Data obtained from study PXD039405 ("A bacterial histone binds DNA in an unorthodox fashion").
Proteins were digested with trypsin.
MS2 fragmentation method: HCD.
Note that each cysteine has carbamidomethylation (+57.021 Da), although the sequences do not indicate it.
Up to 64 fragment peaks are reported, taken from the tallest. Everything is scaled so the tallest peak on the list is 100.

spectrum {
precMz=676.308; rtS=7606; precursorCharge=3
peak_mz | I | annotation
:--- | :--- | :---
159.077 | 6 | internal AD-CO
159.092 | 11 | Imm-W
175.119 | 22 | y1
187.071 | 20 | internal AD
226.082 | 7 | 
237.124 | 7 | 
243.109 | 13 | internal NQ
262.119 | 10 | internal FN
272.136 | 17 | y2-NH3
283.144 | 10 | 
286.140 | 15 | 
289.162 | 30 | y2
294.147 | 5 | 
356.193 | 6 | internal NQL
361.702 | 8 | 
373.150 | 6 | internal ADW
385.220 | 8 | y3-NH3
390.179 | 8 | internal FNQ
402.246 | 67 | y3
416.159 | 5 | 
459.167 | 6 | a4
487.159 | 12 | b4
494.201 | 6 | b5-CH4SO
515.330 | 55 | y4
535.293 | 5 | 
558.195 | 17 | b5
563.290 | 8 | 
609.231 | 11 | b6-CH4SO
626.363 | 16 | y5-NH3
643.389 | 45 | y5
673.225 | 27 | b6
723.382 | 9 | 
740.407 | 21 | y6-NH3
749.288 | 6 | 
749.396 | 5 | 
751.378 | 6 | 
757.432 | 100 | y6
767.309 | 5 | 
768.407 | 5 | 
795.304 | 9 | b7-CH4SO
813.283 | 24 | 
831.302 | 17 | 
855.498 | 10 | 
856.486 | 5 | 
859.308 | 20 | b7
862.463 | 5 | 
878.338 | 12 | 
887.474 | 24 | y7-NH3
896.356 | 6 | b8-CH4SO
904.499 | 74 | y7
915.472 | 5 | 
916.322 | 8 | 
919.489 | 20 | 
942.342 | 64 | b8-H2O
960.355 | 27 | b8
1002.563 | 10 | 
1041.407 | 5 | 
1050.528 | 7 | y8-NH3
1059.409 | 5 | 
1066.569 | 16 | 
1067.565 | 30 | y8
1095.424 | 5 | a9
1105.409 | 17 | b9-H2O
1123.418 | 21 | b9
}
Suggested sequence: DM[+15.9949]SHADWTYFNQLLNR
Conf.: 0.99
Molecular formula: C89H127N25O28S
Monoisotopic mass: 2025.9003 Da
Intensity explained: 77%
Cleavages seen: 12 of 15
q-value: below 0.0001
Organism: Bdellovibrio bacteriovorus
Precursor neutral mass: 2025.902 Da